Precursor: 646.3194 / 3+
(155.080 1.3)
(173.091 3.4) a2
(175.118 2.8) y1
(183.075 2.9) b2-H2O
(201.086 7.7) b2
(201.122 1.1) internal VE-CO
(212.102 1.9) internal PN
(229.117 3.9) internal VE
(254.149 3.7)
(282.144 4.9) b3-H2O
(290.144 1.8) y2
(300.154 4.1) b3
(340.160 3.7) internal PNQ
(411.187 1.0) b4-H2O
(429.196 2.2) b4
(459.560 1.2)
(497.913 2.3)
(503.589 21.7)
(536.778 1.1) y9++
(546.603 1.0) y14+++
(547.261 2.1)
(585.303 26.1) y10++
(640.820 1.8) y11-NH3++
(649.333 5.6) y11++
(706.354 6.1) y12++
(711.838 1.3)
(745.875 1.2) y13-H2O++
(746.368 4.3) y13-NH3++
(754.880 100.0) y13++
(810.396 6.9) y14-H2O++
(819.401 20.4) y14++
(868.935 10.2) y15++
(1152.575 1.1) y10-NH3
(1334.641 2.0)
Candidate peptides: {"EAVEPNQPANAQLREDR": "high, 99%"}
Modifications: none; Calculated mass: 1935.9399 Da; Error: -1.8 ppm; Explained intensity: 86%; Measured neutral mass: 1935.936 Da

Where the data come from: Organisms in this study: Yarrowia lipolytica and Rhodotorula toruloides. Sample details: strain: IFO0880; material: cells; method: label-free data-dependent acquisition, Orbitrap Fusion Lumos. Proteolysis: trypsin. Spectra were acquired by HCD fragmentation.